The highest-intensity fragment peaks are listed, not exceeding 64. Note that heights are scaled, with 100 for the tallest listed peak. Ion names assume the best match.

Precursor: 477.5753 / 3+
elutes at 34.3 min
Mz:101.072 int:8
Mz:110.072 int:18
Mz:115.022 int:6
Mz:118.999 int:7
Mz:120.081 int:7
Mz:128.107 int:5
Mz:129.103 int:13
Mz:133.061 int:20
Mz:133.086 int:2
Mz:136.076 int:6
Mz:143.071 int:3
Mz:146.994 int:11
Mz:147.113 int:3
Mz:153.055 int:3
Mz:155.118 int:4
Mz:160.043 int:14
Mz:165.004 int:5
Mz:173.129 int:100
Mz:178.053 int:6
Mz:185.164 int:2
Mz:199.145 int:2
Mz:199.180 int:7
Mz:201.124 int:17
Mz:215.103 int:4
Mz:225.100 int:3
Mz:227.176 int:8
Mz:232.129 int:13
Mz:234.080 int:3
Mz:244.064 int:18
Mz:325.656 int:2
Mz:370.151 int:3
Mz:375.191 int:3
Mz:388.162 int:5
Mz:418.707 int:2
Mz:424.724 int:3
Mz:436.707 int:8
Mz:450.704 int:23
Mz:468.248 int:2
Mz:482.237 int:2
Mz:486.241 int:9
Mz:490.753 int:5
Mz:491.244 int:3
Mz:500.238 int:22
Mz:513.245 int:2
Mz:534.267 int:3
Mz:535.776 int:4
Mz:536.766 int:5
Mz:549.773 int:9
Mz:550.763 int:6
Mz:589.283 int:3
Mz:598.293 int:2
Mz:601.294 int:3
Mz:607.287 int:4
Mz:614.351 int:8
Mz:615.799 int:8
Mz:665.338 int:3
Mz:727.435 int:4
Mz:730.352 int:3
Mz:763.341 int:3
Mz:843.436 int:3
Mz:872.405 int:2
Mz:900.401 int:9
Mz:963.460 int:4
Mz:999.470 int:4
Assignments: 110.072 = Imm-H | 120.081 = Imm-F | 133.061 = y1 | 136.076 = Imm-Y | 173.129 = a2 | 199.145 = internal VV | 201.124 = b2 | 215.103 = y2-NH3 | 225.100 = internal SH | 232.129 = y2 | 370.151 = internal YSH-H2O | 388.162 = internal YSH | 424.724 = b7^2+ | 482.237 = b8^2+ | 490.753 = y8^2+ | 513.245 = internal HLFD | 534.267 = y9^2+ | 550.763 = b9^2+ | 607.287 = y10-NH3^2+ | 615.799 = y10^2+ | 665.338 = y11^2+ | 730.352 = y6 | 843.436 = y7 | 963.460 = b8
Likeliest peptide: TVYSHLFDHVVN (confidence 0.99)
Monoisotopic mass: 1429.6990 Da
Precursor error: +3.5 ppm
Bond coverage: 11 of 11
Species: Homo sapiens

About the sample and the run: The specimen is from Homo sapiens. Conditions of this sample: strain: HUVEC; material: endothelial cell lysate immunoprecipitate; treatment: untreated; time: 0 min; method: nanoLC-MS/MS Q Exactive, label-free DDA. For these spectra the fragmentation method was HCD.